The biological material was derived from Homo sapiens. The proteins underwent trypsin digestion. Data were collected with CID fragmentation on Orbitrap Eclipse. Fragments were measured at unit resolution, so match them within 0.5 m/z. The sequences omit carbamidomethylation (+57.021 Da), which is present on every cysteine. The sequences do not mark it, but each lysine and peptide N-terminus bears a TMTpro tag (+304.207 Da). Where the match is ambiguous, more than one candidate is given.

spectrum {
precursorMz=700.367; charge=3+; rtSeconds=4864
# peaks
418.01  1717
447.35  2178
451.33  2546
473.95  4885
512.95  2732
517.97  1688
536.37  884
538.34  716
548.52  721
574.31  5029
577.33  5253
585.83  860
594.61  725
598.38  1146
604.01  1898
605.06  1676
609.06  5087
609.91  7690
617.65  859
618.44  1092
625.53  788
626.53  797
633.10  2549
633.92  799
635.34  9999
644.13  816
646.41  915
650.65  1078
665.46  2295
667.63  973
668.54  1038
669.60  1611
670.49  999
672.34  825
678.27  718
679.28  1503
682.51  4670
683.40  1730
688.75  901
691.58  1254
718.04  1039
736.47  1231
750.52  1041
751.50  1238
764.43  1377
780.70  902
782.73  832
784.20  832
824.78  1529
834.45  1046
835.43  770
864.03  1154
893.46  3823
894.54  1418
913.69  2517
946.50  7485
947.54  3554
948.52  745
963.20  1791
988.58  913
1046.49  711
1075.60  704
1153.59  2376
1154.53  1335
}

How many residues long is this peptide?
Length: 15 residues.

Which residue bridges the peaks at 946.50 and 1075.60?
The separation is 129.10, consistent with glutamate (E) at residue mass 129.04.

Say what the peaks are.
536.37	y(4)
736.47	y(6)
946.50	y(8)
473.95	y(8) 2+
1075.60	y(9)
538.34	y(9) 2+
604.01	y(10) 2+
668.54	y(11) 2+
764.43	b(4)
893.46	b(5)
1153.59	b(7)
577.33	b(7) 2+
682.51	b(9) 2+
782.73	b(11) 2+
864.03	b(12) 2+
913.69	b(13) 2+
963.20	b(14) 2+
665.46	y(5) or b(3)
718.04	y(12) 2+ or b(10) 2+
894.54	b(5) isotope
947.54	y(8) isotope
1154.53	b(7) isotope

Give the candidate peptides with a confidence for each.
VTCVEMEPLAEYVVR 99%